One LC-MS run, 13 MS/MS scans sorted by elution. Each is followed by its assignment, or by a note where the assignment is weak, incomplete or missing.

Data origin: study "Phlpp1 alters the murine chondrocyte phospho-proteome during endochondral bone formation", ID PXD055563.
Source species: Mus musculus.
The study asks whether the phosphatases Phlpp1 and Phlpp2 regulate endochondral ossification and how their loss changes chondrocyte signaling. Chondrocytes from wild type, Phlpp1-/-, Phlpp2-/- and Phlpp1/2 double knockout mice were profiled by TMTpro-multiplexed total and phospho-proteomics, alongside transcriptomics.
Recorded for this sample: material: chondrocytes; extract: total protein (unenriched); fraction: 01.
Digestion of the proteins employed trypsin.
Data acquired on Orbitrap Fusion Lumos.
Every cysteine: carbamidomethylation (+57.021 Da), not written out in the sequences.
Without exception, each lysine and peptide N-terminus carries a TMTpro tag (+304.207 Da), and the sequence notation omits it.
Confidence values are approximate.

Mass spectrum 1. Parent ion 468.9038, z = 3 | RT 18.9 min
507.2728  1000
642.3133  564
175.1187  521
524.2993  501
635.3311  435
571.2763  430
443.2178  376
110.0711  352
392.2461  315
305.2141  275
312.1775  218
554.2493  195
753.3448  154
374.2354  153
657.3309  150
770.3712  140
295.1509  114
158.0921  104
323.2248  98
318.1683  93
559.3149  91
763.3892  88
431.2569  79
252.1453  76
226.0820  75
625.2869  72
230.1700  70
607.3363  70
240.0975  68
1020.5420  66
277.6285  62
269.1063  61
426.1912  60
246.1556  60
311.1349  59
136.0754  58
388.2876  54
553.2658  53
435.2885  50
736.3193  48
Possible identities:
* SDQQAQMHR: near certain
PTMs: only the fixed ones
Theoretical neutral mass: 1403.6900 Da
Matched intensity: 75%
Precursor neutral mass: 1403.690 Da
Matched peaks:
507.2728  1000 (b2+)
642.3133  564 (y5+)
175.1187  521 (y1+)
524.2993  501 (n/a)
635.3311  435 (b3+)
571.2763  430 (y4+)
443.2178  376 (y3+)
110.0711  352 (imm. H)
392.2461  315 (b1+)
305.2141  275 (intact tag)
312.1775  218 (y2+)
554.2493  195 (y4-NH3+)
753.3448  154 (y6-NH3+)
374.2354  153 (n/a)
657.3309  150 (n/a)
770.3712  140 (y6+)
295.1509  114 (y2-NH3+)
158.0921  104 (y1-NH3+)
323.2248  98 (n/a)
318.1683  93 (n/a)
559.3149  91 (n/a)
763.3892  88 (b4+)
431.2569  79 (n/a)
252.1453  76 (n/a)
226.0820  75 (n/a)
625.2869  72 (y5-NH3+)
230.1700  70 (n/a)
607.3363  70 (a3+)
240.0975  68 (n/a)
1020.5420  66 (n/a)
277.6285  62 (y4-NH3++)
269.1063  61 (internal-MH)
426.1912  60 (y3-NH3+)
246.1556  60 (n/a)
311.1349  59 (n/a)
136.0754  58 (n/a)
388.2876  54 (n/a)
553.2658  53 (y4-H2O+)
435.2885  50 (n/a)
736.3193  48 (n/a)

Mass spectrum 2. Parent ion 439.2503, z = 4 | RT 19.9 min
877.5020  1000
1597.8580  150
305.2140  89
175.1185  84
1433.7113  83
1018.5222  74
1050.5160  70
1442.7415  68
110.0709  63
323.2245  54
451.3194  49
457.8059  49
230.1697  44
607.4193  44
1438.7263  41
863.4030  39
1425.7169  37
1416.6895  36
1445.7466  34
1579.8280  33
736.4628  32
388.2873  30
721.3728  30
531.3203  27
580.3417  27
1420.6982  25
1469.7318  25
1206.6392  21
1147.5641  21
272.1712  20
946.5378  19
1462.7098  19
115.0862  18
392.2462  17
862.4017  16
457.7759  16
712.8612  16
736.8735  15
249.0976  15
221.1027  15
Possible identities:
* SRPNSGDEKR: very likely
PTMs: only the fixed ones
Theoretical neutral mass: 1752.9728 Da
Matched intensity: 16%
Precursor neutral mass: 1752.972 Da
Matched peaks:
877.5020  1000 (n/a)
1597.8580  150 (n/a)
305.2140  89 (intact tag)
175.1185  84 (y1+)
1433.7113  83 (n/a)
1018.5222  74 (b7+)
1050.5160  70 (n/a)
1442.7415  68 (n/a)
110.0709  63 (n/a)
323.2245  54 (n/a)
451.3194  49 (n/a)
457.8059  49 (n/a)
230.1697  44 (n/a)
607.4193  44 (y2+)
1438.7263  41 (n/a)
863.4030  39 (n/a)
1425.7169  37 (n/a)
1416.6895  36 (n/a)
1445.7466  34 (n/a)
1579.8280  33 (n/a)
736.4628  32 (y3+)
388.2873  30 (n/a)
721.3728  30 (n/a)
531.3203  27 (b2-NH3+)
580.3417  27 (n/a)
1420.6982  25 (n/a)
1469.7318  25 (n/a)
1206.6392  21 (y8+)
1147.5641  21 (b8+)
272.1712  20 (n/a)
946.5378  19 (n/a)
1462.7098  19 (n/a)
115.0862  18 (n/a)
392.2462  17 (b1+)
862.4017  16 (n/a)
457.7759  16 (n/a)
712.8612  16 (n/a)
736.8735  15 (n/a)
249.0976  15 (n/a)
221.1027  15 (n/a)

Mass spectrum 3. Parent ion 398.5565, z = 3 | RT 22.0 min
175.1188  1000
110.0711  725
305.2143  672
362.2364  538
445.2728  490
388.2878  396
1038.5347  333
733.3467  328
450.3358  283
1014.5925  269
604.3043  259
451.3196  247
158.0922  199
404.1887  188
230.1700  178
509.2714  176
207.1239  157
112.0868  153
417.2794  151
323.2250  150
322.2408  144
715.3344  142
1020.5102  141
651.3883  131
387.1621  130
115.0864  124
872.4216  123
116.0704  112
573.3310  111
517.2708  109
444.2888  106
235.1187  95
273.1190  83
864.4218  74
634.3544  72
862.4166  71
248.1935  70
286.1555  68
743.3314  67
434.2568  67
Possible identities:
* RESINDR: near certain
PTMs: only the fixed ones
Theoretical neutral mass: 1192.6485 Da
Matched intensity: 38%
Precursor neutral mass: 1192.648 Da
Matched peaks:
175.1188  1000 (y1+)
110.0711  725 (n/a)
305.2143  672 (intact tag)
362.2364  538 (n/a)
445.2728  490 (n/a)
388.2878  396 (n/a)
1038.5347  333 (n/a)
733.3467  328 (y6+)
450.3358  283 (n/a)
1014.5925  269 (n/a)
604.3043  259 (y5+)
451.3196  247 (n/a)
158.0922  199 (y1-NH3+)
404.1887  188 (y3+)
230.1700  178 (n/a)
509.2714  176 (n/a)
207.1239  157 (n/a)
112.0868  153 (imm. R-NH3)
417.2794  151 (n/a)
323.2250  150 (n/a)
322.2408  144 (n/a)
715.3344  142 (y6-H2O+)
1020.5102  141 (n/a)
651.3883  131 (n/a)
387.1621  130 (y3-NH3+)
115.0864  124 (n/a)
872.4216  123 (n/a)
116.0704  112 (n/a)
573.3310  111 (b2-NH3+)
517.2708  109 (y4+)
444.2888  106 (n/a)
235.1187  95 (n/a)
273.1190  83 (y2-NH3+)
864.4218  74 (n/a)
634.3544  72 (n/a)
862.4166  71 (n/a)
248.1935  70 (n/a)
286.1555  68 (n/a)
743.3314  67 (n/a)
434.2568  67 (n/a)

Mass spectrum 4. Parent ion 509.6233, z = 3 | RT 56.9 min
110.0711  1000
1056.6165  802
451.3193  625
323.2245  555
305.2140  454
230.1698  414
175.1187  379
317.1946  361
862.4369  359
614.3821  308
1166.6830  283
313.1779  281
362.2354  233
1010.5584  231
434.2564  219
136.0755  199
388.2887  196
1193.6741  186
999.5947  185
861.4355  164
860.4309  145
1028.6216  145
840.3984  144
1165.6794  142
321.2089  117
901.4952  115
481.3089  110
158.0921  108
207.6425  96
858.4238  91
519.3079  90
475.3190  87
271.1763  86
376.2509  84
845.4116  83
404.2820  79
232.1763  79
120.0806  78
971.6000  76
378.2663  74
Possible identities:
* VDEEAVEK: toss-up
Precursor neutral mass: 1525.848 Da
Matched peaks:
110.0711  1000 (n/a)
1056.6165  802 (n/a)
451.3193  625 (y1+)
323.2245  555 (n/a)
305.2140  454 (intact tag)
230.1698  414 (n/a)
175.1187  379 (n/a)
317.1946  361 (n/a)
862.4369  359 (n/a)
614.3821  308 (n/a)
1166.6830  283 (n/a)
313.1779  281 (n/a)
362.2354  233 (n/a)
1010.5584  231 (n/a)
434.2564  219 (n/a)
136.0755  199 (n/a)
388.2887  196 (n/a)
1193.6741  186 (n/a)
999.5947  185 (n/a)
861.4355  164 (n/a)
860.4309  145 (n/a)
1028.6216  145 (n/a)
840.3984  144 (n/a)
1165.6794  142 (n/a)
321.2089  117 (n/a)
901.4952  115 (n/a)
481.3089  110 (n/a)
158.0921  108 (n/a)
207.6425  96 (n/a)
858.4238  91 (n/a)
519.3079  90 (b2+)
475.3190  87 (n/a)
271.1763  86 (n/a)
376.2509  84 (n/a)
845.4116  83 (n/a)
404.2820  79 (b1+)
232.1763  79 (n/a)
120.0806  78 (n/a)
971.6000  76 (n/a)
378.2663  74 (n/a)

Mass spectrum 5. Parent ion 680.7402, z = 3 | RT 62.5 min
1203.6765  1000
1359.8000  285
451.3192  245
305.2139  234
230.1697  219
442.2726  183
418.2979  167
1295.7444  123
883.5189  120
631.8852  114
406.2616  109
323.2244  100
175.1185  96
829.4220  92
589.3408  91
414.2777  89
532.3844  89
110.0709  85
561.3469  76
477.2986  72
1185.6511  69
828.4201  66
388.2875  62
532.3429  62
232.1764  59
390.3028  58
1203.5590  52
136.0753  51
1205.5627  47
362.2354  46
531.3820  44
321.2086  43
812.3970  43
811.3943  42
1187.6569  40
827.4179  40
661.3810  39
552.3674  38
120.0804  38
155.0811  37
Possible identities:
* HFPNIDKEK: very likely
PTMs: only the fixed ones
Theoretical neutral mass: 2039.1985 Da
Matched intensity: 23%
Precursor neutral mass: 2039.199 Da
Matched peaks:
1203.6765  1000 (n/a)
1359.8000  285 (n/a)
451.3192  245 (y1+)
305.2139  234 (intact tag)
230.1697  219 (n/a)
442.2726  183 (b1+)
418.2979  167 (n/a)
1295.7444  123 (n/a)
883.5189  120 (n/a)
631.8852  114 (n/a)
406.2616  109 (n/a)
323.2244  100 (n/a)
175.1185  96 (n/a)
829.4220  92 (n/a)
589.3408  91 (b2+)
414.2777  89 (a1+)
532.3844  89 (n/a)
110.0709  85 (imm. H)
561.3469  76 (a2+)
477.2986  72 (n/a)
1185.6511  69 (n/a)
828.4201  66 (n/a)
388.2875  62 (n/a)
532.3429  62 (n/a)
232.1764  59 (n/a)
390.3028  58 (n/a)
1203.5590  52 (n/a)
136.0753  51 (n/a)
1205.5627  47 (n/a)
362.2354  46 (n/a)
531.3820  44 (n/a)
321.2086  43 (n/a)
812.3970  43 (n/a)
811.3943  42 (n/a)
1187.6569  40 (n/a)
827.4179  40 (n/a)
661.3810  39 (n/a)
552.3674  38 (n/a)
120.0804  38 (imm. F)
155.0811  37 (n/a)

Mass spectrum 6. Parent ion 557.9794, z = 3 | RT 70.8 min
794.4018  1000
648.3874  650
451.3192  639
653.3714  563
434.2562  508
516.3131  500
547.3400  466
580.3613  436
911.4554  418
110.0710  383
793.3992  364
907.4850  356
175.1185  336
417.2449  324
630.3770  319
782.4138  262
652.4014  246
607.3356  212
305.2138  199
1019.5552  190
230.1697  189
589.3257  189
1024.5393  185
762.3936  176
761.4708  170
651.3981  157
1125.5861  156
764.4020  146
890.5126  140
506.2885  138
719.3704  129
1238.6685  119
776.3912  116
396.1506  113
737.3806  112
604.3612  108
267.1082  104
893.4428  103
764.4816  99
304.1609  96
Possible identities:
* ELTIEEHVIER: near certain
PTMs: only the fixed ones
Theoretical neutral mass: 1670.9164 Da
Matched intensity: 58%
Precursor neutral mass: 1670.916 Da
Matched peaks:
794.4018  1000 (n/a)
648.3874  650 (b3+)
451.3192  639 (n/a)
653.3714  563 (y5+)
434.2562  508 (b1+)
516.3131  500 (y4+)
547.3400  466 (b2+)
580.3613  436 (n/a)
911.4554  418 (y7+)
110.0710  383 (imm. H)
793.3992  364 (n/a)
907.4850  356 (n/a)
175.1185  336 (y1+)
417.2449  324 (y3+)
630.3770  319 (b3-H2O+)
782.4138  262 (y6+)
652.4014  246 (n/a)
607.3356  212 (n/a)
305.2138  199 (intact tag)
1019.5552  190 (b6+)
230.1697  189 (n/a)
589.3257  189 (n/a)
1024.5393  185 (y8+)
762.3936  176 (n/a)
761.4708  170 (b4+)
651.3981  157 (n/a)
1125.5861  156 (y9+)
764.4020  146 (y6-H2O+)
890.5126  140 (b5+)
506.2885  138 (n/a)
719.3704  129 (n/a)
1238.6685  119 (y10+)
776.3912  116 (n/a)
396.1506  113 (internal-EEH)
737.3806  112 (n/a)
604.3612  108 (n/a)
267.1082  104 (internal-EH)
893.4428  103 (y7-H2O+)
764.4816  99 (n/a)
304.1609  96 (y2+)
Likely interfering peptide: SGGTEGLLAEK/3 at m/z 557.33, with 451.3192 is y1+, 506.2885 is b3+, 580.3613 is y2+, 607.3356 is b4+, 651.3981 is y3+, 764.4816 is y4+, 793.3992 is b6+

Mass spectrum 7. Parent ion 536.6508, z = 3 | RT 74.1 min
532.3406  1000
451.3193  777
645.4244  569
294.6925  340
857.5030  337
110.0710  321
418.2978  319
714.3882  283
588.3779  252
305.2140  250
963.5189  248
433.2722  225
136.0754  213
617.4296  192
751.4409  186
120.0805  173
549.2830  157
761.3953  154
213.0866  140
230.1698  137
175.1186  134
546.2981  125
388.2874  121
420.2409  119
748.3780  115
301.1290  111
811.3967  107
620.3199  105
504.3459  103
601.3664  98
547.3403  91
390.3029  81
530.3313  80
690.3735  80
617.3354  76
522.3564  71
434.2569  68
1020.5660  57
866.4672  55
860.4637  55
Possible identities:
* LNLPDYHK: near certain
PTMs: only the fixed ones
Theoretical neutral mass: 1606.9328 Da
Matched intensity: 68%
Precursor neutral mass: 1606.931 Da
Matched peaks:
532.3406  1000 (b2+)
451.3193  777 (y1+)
645.4244  569 (b3+)
294.6925  340 (y2++)
857.5030  337 (b5+)
110.0710  321 (imm. H)
418.2978  319 (b1+)
714.3882  283 (n/a)
588.3779  252 (y2+)
305.2140  250 (intact tag)
963.5189  248 (y5+)
433.2722  225 (n/a)
136.0754  213 (imm. Y)
617.4296  192 (a3+)
751.4409  186 (y3+)
120.0805  173 (n/a)
549.2830  157 (n/a)
761.3953  154 (n/a)
213.0866  140 (internal-PD)
230.1698  137 (n/a)
175.1186  134 (n/a)
546.2981  125 (n/a)
388.2874  121 (n/a)
420.2409  119 (n/a)
748.3780  115 (n/a)
301.1290  111 (internal-YH)
811.3967  107 (n/a)
620.3199  105 (n/a)
504.3459  103 (a2+)
601.3664  98 (n/a)
547.3403  91 (n/a)
390.3029  81 (a1+)
530.3313  80 (n/a)
690.3735  80 (n/a)
617.3354  76 (n/a)
522.3564  71 (n/a)
434.2569  68 (n/a)
1020.5660  57 (b6+)
866.4672  55 (y4+)
860.4637  55 (n/a)

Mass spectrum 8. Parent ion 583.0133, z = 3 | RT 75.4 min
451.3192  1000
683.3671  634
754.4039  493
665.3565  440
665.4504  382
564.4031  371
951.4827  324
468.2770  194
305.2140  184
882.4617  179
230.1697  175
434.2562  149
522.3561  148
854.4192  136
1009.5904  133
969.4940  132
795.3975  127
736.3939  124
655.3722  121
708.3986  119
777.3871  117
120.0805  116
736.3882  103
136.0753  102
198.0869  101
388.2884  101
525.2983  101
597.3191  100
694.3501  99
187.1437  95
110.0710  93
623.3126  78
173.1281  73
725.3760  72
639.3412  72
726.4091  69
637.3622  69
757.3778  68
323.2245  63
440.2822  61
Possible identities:
* YGGTAQSLTLK: near certain
PTMs: only the fixed ones
Theoretical neutral mass: 1746.0173 Da
Matched intensity: 67%
Precursor neutral mass: 1746.018 Da
Matched peaks:
451.3192  1000 (y1+)
683.3671  634 (b4+)
754.4039  493 (b5+)
665.3565  440 (b4-H2O+)
665.4504  382 (y3+)
564.4031  371 (y2+)
951.4827  324 (b7-H2O+)
468.2770  194 (b1+)
305.2140  184 (intact tag)
882.4617  179 (b6+)
230.1697  175 (n/a)
434.2562  149 (n/a)
522.3561  148 (n/a)
854.4192  136 (n/a)
1009.5904  133 (n/a)
969.4940  132 (b7+)
795.3975  127 (n/a)
736.3939  124 (b5-H2O+)
655.3722  121 (a4+)
708.3986  119 (n/a)
777.3871  117 (n/a)
120.0805  116 (n/a)
736.3882  103 (n/a)
136.0753  102 (imm. Y)
198.0869  101 (n/a)
388.2884  101 (n/a)
525.2983  101 (b2+)
597.3191  100 (n/a)
694.3501  99 (n/a)
187.1437  95 (n/a)
110.0710  93 (n/a)
623.3126  78 (n/a)
173.1281  73 (n/a)
725.3760  72 (n/a)
639.3412  72 (n/a)
726.4091  69 (a5+)
637.3622  69 (n/a)
757.3778  68 (n/a)
323.2245  63 (n/a)
440.2822  61 (a1+)

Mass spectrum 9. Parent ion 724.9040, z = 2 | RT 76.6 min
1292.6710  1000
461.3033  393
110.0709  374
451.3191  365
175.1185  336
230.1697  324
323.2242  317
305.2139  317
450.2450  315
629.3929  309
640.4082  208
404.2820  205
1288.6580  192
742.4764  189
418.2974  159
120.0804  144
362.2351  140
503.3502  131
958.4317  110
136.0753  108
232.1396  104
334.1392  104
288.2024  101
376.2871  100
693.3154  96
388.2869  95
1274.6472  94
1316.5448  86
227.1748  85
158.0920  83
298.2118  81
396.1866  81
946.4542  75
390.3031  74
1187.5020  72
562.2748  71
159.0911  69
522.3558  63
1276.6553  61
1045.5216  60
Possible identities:
* VVHIMDFQR: near certain
PTMs: only the fixed ones
Theoretical neutral mass: 1447.7930 Da
Matched intensity: 32%
Precursor neutral mass: 1447.793 Da
Matched peaks:
1292.6710  1000 (n/a)
461.3033  393 (n/a)
110.0709  374 (imm. H)
451.3191  365 (n/a)
175.1185  336 (y1+)
230.1697  324 (n/a)
323.2242  317 (n/a)
305.2139  317 (intact tag)
450.2450  315 (y3+)
629.3929  309 (n/a)
640.4082  208 (b3+)
404.2820  205 (b1+)
1288.6580  192 (n/a)
742.4764  189 (n/a)
418.2974  159 (n/a)
120.0804  144 (imm. F)
362.2351  140 (n/a)
503.3502  131 (b2+)
958.4317  110 (n/a)
136.0753  108 (n/a)
232.1396  104 (n/a)
334.1392  104 (n/a)
288.2024  101 (n/a)
376.2871  100 (a1+)
693.3154  96 (n/a)
388.2869  95 (n/a)
1274.6472  94 (n/a)
1316.5448  86 (n/a)
227.1748  85 (n/a)
158.0920  83 (y1-NH3+)
298.2118  81 (n/a)
396.1866  81 (n/a)
946.4542  75 (y7+)
390.3031  74 (n/a)
1187.5020  72 (n/a)
562.2748  71 (n/a)
159.0911  69 (n/a)
522.3558  63 (n/a)
1276.6553  61 (n/a)
1045.5216  60 (y8+)

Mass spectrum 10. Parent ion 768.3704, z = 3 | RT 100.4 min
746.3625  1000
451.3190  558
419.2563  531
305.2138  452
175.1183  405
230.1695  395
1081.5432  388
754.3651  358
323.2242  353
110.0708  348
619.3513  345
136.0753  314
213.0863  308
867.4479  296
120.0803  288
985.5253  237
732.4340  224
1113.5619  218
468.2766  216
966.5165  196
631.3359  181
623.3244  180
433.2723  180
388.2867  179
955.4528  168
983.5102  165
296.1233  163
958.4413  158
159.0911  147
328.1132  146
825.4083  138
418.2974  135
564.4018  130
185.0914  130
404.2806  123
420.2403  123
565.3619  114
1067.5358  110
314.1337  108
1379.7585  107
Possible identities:
* NPDDPDTVDVIM[Oxidation]HMLDR: toss-up
* NPDDPDTVDVIMHM[Oxidation]LDR: toss-up
These differ only in where the modification sits.
Precursor neutral mass: 2302.089 Da
Matched peaks, assuming the first:
746.3625  1000 (b4+)
451.3190  558 (n/a)
419.2563  531 (b1+)
305.2138  452 (intact tag)
175.1183  405 (y1+)
230.1695  395 (n/a)
1081.5432  388 (y9-CH4SO+)
754.3651  358 (y6-CH4SO+)
323.2242  353 (n/a)
110.0708  348 (imm. H)
619.3513  345 (n/a)
136.0753  314 (n/a)
213.0863  308 (n/a)
867.4479  296 (y7-CH4SO+)
120.0803  288 (n/a)
985.5253  237 (n/a)
732.4340  224 (n/a)
1113.5619  218 (n/a)
468.2766  216 (n/a)
966.5165  196 (y8-CH4SO+)
631.3359  181 (b3+)
623.3244  180 (n/a)
433.2723  180 (n/a)
388.2867  179 (n/a)
955.4528  168 (n/a)
983.5102  165 (n/a)
296.1233  163 (internal-PDT-H2O)
958.4413  158 (b6+)
159.0911  147 (n/a)
328.1132  146 (internal-PDD)
825.4083  138 (b5-H2O+)
418.2974  135 (n/a)
564.4018  130 (n/a)
185.0914  130 (n/a)
404.2806  123 (n/a)
420.2403  123 (n/a)
565.3619  114 (n/a)
1067.5358  110 (n/a)
314.1337  108 (internal-PDT)
1379.7585  107 (n/a)

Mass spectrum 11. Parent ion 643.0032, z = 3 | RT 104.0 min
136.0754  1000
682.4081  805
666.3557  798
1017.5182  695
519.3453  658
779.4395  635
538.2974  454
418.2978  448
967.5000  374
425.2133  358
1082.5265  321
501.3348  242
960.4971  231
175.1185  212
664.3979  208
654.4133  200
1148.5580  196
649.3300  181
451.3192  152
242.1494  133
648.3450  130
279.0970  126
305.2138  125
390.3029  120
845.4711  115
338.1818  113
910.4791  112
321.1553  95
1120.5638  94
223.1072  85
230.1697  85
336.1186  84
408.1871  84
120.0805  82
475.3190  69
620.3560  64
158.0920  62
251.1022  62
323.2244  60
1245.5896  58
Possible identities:
* LTYYDGMIQLSYR: near certain
PTMs: only the fixed ones
Theoretical neutral mass: 1925.9882 Da
Matched intensity: 95%
Precursor neutral mass: 1925.988 Da
Matched peaks:
136.0754  1000 (imm. Y)
682.4081  805 (b3+)
666.3557  798 (y5+)
1017.5182  695 (b6+)
519.3453  658 (b2+)
779.4395  635 (y6+)
538.2974  454 (y4+)
418.2978  448 (b1+)
967.5000  374 (y8+)
425.2133  358 (y3+)
1082.5265  321 (y9+)
501.3348  242 (b2-H2O+)
960.4971  231 (b5+)
175.1185  212 (y1+)
664.3979  208 (b3-H2O+)
654.4133  200 (a3+)
1148.5580  196 (b7+)
649.3300  181 (y5-NH3+)
451.3192  152 (n/a)
242.1494  133 (internal-IQ)
648.3450  130 (y5-H2O+)
279.0970  126 (internal-YD)
305.2138  125 (intact tag)
390.3029  120 (a1+)
845.4711  115 (b4+)
338.1818  113 (y2+)
910.4791  112 (y7+)
321.1553  95 (y2-NH3+)
1120.5638  94 (a7+)
223.1072  85 (internal-SY-CO)
230.1697  85 (n/a)
336.1186  84 (internal-YDG)
408.1871  84 (y3-NH3+)
120.0805  82 (n/a)
475.3190  69 (n/a)
620.3560  64 (n/a)
158.0920  62 (y1-NH3+)
251.1022  62 (internal-SY)
323.2244  60 (n/a)
1245.5896  58 (y10+)

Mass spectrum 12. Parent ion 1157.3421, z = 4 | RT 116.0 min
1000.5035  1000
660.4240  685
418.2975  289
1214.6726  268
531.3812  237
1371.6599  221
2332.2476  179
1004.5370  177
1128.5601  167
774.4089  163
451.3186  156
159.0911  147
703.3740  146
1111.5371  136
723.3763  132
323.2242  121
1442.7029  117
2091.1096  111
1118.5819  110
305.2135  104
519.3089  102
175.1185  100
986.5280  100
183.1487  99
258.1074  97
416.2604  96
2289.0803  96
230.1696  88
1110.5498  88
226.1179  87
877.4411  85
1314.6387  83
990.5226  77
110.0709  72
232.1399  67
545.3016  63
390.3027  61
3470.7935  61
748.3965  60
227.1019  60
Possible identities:
* LLEPCSPIPILTDAHELQPQAEGIQEAGWQPEAGTEALGR: very likely
PTMs: only the fixed ones
Theoretical neutral mass: 4625.3396 Da
Matched intensity: 81%
Precursor neutral mass: 4625.339 Da
Matched peaks:
1000.5035  1000 (y10+)
660.4240  685 (b3+)
418.2975  289 (b1+)
1214.6726  268 (b8+)
531.3812  237 (b2+)
1371.6599  221 (y13+)
2332.2476  179 (b18+)
1004.5370  177 (b6+)
1128.5601  167 (y11+)
774.4089  163 (y8+)
451.3186  156 (n/a)
159.0911  147 (imm. W)
703.3740  146 (y7+)
1111.5371  136 (y11-NH3+)
723.3763  132 (n/a)
323.2242  121 (n/a)
1442.7029  117 (y14+)
2091.1096  111 (b16+)
1118.5819  110 (n/a)
305.2135  104 (intact tag)
519.3089  102 (n/a)
175.1185  100 (y1+)
986.5280  100 (b6-H2O+)
183.1487  99 (n/a)
258.1074  97 (internal-QE)
416.2604  96 (y4+)
2289.0803  96 (n/a)
230.1696  88 (n/a)
1110.5498  88 (y11-H2O+)
226.1179  87 (internal-QP)
877.4411  85 (n/a)
1314.6387  83 (y12+)
990.5226  77 (n/a)
110.0709  72 (imm. H)
232.1399  67 (y2+)
545.3016  63 (y5+)
390.3027  61 (a1+)
3470.7935  61 (n/a)
748.3965  60 (n/a)
227.1019  60 (internal-EP)

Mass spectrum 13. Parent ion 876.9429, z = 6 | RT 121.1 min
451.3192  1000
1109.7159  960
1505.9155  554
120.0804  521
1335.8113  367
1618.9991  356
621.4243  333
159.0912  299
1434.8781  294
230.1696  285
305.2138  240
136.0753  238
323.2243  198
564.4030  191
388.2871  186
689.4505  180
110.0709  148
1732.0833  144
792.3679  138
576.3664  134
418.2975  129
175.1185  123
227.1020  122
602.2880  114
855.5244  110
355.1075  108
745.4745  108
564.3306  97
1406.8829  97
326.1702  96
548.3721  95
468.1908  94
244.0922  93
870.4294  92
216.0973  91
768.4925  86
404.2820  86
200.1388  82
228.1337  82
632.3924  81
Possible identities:
* TASIKPEVALLDTQDMENMSDDDGWEFVNLGDQQSFGIK: very likely
PTMs: only the fixed ones
Theoretical neutral mass: 5255.6100 Da
Matched intensity: 71%
Precursor neutral mass: 5255.614 Da
Matched peaks:
451.3192  1000 (y1+)
1109.7159  960 (b5+)
1505.9155  554 (b9+)
120.0804  521 (imm. F)
1335.8113  367 (b7+)
1618.9991  356 (b10+)
621.4243  333 (y3+)
159.0912  299 (imm. W)
1434.8781  294 (b8+)
230.1696  285 (n/a)
305.2138  240 (intact tag)
136.0753  238 (n/a)
323.2243  198 (n/a)
564.4030  191 (y2+)
388.2871  186 (n/a)
689.4505  180 (n/a)
110.0709  148 (n/a)
1732.0833  144 (b11+)
792.3679  138 (n/a)
576.3664  134 (n/a)
418.2975  129 (n/a)
175.1185  123 (n/a)
227.1020  122 (internal-PE)
602.2880  114 (n/a)
855.5244  110 (y5+)
355.1075  108 (n/a)
745.4745  108 (n/a)
564.3306  97 (b3+)
1406.8829  97 (a8+)
326.1702  96 (internal-PEV)
548.3721  95 (n/a)
468.1908  94 (n/a)
244.0922  93 (internal-QD)
870.4294  92 (n/a)
216.0973  91 (internal-QS)
768.4925  86 (y4+)
404.2820  86 (n/a)
200.1388  82 (internal-NL-CO)
228.1337  82 (internal-NL)
632.3924  81 (n/a)